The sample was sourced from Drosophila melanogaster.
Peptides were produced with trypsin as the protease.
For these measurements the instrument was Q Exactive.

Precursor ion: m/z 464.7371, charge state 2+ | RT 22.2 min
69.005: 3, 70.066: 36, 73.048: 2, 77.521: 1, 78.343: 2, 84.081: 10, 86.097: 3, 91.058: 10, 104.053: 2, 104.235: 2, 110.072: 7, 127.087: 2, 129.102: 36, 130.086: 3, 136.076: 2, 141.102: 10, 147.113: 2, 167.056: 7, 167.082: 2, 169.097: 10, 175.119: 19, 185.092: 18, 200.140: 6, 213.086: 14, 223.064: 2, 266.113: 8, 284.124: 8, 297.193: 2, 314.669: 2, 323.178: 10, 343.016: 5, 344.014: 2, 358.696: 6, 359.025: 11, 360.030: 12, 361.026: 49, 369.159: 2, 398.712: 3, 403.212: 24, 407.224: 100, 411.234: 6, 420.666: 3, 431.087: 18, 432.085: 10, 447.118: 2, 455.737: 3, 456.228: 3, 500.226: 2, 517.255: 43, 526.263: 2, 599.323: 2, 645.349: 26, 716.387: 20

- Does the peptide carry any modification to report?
  The answer is no.

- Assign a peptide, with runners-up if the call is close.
  1. DPAKNPMR | 99%

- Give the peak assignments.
  P immonium 70.07, K-NH3 immonium 84.08, M immonium 104.05, int. PA-CO 141.10, int. PA 169.10, y1 175.12, a2 185.09, int. AK 200.14, b2 213.09, b3-H2O 266.11, b3 284.12, int. PAK 297.19, y5 2+ 323.18, y6 2+ 358.70, y7-NH3 2+ 398.71, y3 403.21, y7 2+ 407.22, int. PAKN 411.23, precursor-NH3 2+ 456.23, y4-NH3 500.23, y4 517.26, b5 526.26, y5 645.35, y6 716.39

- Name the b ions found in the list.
  b2, b3 and b5.

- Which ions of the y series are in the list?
  y1, y3, y4, y5, y6 and y7.

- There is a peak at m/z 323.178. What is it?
  Identity of m/z 323.178: y5 2+ - the last 5 residues (KNPMR), charge 2+.